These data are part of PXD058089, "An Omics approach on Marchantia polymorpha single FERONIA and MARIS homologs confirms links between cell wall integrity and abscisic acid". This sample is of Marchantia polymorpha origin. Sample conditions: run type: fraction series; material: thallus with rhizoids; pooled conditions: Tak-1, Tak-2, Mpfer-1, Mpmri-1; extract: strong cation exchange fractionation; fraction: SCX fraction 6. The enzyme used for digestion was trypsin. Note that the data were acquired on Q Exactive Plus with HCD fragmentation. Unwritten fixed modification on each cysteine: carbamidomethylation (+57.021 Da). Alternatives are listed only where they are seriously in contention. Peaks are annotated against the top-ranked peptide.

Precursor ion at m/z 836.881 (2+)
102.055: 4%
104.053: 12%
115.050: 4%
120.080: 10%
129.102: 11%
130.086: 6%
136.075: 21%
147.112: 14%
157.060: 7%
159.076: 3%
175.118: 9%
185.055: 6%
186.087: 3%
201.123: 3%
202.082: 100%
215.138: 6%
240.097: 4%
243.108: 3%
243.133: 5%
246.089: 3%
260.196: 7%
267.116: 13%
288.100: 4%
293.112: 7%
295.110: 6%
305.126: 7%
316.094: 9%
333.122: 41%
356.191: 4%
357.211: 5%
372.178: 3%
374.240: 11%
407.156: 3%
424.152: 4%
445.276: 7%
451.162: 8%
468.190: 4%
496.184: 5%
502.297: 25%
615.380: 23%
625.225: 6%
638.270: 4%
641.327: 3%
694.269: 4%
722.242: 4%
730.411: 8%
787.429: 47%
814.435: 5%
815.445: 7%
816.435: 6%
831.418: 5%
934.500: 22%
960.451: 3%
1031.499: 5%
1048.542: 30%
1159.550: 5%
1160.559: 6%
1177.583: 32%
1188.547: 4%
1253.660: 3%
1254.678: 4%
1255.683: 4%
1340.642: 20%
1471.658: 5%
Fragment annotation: b2 (202.08); y8 (787.43); b3 (333.12); y11 (1177.58); y10 (1048.54); y5 (502.30); y6 (615.38); y9 (934.50); imm(Y) (136.08); y12 (1340.64); y1 (147.11); int(MY-CO) (267.12); imm(M) (104.05); y1-H2O (129.10); y3 (374.24); imm(F) (120.08); b3-NH3 (316.09); y7 (730.41); y2 (260.20); y4 (445.28); int(YE) (293.11); a3 (305.13); y1-NH3 (130.09); b2-NH3 (185.06); y11-NH3 (1160.56); int(MY) (295.11); b5 (625.23); b4 (496.18); y3-NH3 (357.21); imm(E) (102.06); b6-NH3 (722.24); a4 (468.19); int(MYE) (424.15); int(LGAN) (356.19); int(AN) (186.09); int(NM) (246.09); int(YEN) (407.16); int(GAN) (243.11)
Rank 1: SNMYENFGDLGANIK, 0.90
PTMs: none | Molecular formula: C72H109N19O25S | Monoisotopic mass: 1671.7563 Da | Cleavages seen: 13 of 14 | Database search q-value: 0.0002 | Observed mass: 1671.747 Da | Order taken from the database: S1-N2